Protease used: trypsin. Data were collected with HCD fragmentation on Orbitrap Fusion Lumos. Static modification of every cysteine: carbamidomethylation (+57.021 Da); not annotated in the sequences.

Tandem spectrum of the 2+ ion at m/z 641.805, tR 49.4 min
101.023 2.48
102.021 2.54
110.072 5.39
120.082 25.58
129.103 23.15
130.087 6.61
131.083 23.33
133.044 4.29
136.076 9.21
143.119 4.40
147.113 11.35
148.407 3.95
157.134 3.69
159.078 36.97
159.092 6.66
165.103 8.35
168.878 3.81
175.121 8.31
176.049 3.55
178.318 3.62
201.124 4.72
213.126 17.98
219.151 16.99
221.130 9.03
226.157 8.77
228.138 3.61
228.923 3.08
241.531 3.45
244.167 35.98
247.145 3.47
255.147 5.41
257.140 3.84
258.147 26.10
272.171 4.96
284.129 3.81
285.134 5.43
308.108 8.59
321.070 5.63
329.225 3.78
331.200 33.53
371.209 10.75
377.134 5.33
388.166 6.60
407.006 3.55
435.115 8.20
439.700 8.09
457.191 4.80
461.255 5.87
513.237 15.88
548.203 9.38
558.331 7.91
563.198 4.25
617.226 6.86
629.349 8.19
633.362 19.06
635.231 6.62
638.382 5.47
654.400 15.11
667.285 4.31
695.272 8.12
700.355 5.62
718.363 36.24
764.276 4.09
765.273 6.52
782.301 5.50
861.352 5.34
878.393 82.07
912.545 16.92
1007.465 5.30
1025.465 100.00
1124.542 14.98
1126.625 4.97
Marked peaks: 120.082 = imm(F), 129.103 = y1-18, 130.087 = y1-17, 131.083 = a2, 133.044 = imm(C(cam)), 147.113 = y1, 159.078 = b2, 201.124 = int. LS, 219.151 = int. VF-28, 226.157 = y2-18, 228.138 = int. NL, 244.167 = y2, 247.145 = int. VF, 258.147 = b3, 308.108 = int. FC, 321.070 = int. CC, 331.200 = y3, 388.166 = int. CNL, 435.115 = int. CCN, 439.700 = y7(2+), 513.237 = y8(2+), 548.203 = int. CCNL, 558.331 = y5, 700.355 = y6-18, 718.363 = y6, 878.393 = y7, 1007.465 = y8-18, 1025.465 = y8, 1124.542 = y9
Peptide: SAVFCCNLSPK
Match confidence: confident
Close rivals: nothing close
Modifications: only the fixed ones
Molecular formula: C54H87N15O17S2
Share of listed intensity explained: 68%
Cleavages seen: 8 of 10
Residues the ladder does not order: S1-A2, N7-L8